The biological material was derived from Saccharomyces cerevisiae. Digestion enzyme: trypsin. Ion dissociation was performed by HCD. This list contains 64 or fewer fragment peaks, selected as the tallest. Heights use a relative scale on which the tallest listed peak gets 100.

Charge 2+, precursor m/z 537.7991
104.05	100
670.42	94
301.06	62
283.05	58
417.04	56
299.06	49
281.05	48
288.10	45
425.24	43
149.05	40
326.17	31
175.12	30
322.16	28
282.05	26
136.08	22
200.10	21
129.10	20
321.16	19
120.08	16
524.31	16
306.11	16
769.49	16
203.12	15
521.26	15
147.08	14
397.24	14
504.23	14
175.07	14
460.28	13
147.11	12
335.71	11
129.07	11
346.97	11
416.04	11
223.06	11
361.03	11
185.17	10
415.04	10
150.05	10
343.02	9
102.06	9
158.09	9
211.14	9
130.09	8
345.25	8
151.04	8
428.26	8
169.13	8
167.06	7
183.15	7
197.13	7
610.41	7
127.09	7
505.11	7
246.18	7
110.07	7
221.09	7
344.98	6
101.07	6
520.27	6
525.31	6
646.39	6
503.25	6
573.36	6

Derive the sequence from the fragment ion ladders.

The precursor appears at m/z 537.7991 with charge 2+; its neutral mass is 1073.584 Da.

y ladder, starting at 19.018 for water plus a proton, read from the C-terminus:
y1 147.11: +128.09 = K
y2 246.18: +99.07 = V
y3 345.25: +99.07 = V
y4 460.28: +115.03 = D
y5 573.36: +113.08 = L/I
y6 670.42: +97.06 = P
y7 769.49: +99.07 = V
Remainder from the last y ion to MH+: 305.10 = a gap, left open

Series: b; read from: N-terminus; start: a proton (1.007):
b2 175.07: +174.06 = a gap that fits A + C, or S + S (order open)
b3 306.11: +131.04 = M

Putting the steps together: [gap 174.06]MVPLDVVK. This is not a full sequence. Leu and Ile weigh the same, so both are written L.

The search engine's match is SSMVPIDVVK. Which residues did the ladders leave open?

174.06: SS, 174.064 by calculation
Calculated mass 1073.579 Da; observed 1073.584 Da.

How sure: firm
Ions assigned:
147.11 y1
246.18 y2
345.25 y3
460.28 y4
573.36 y5
670.42 y6
335.71 y6 2+
769.49 y7
175.07 b2
306.11 b3
129.10 y1-H2O
130.09 y1-NH3
288.10 b3-H2O
147.08 a2
326.17 internal PID
425.24 internal VPID
524.31 internal PIDVV
104.05 immonium M